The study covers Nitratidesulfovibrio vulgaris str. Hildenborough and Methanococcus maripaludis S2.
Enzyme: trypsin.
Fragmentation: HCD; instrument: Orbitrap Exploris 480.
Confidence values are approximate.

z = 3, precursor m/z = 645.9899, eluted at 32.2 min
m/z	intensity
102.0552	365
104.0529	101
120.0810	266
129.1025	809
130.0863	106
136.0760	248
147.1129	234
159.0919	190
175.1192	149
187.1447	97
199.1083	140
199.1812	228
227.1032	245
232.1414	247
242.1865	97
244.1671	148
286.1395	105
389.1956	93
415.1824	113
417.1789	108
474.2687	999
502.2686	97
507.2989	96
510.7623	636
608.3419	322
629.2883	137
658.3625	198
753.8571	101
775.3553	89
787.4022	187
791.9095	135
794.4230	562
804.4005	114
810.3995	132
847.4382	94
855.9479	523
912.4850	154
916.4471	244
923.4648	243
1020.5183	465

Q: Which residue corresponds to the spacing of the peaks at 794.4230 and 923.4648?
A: Subtraction gives 129.0418, which matches the residue mass of glutamate (E) (129.0426).

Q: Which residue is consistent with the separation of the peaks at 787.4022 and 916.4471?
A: Difference 129.0449, in line with glutamate (E) (residue mass 129.0426).

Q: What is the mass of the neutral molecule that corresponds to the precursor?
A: A neutral mass of 1934.948 Da follows from (m/z − 1.00728) × 3.

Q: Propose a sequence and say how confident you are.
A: LKEMGVEEPEWTNFVK (confident)

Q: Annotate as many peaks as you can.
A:
147.11 y1
507.30 y4
608.34 y5
794.42 y6
923.46 y7
1020.52 y8
510.76 y8²⁺
242.19 b2
502.27 b4
658.36 b6
787.40 b7
916.45 b8
129.10 y1-H2O
130.09 y1-NH3
199.11 int EP-CO
227.10 int EP
286.14 int GVE
415.18 int GVEE
417.18 int EWT
102.06 immonium E
104.05 immonium M
120.08 immonium F
159.09 immonium W

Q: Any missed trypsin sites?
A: Uncut after K2; total 1.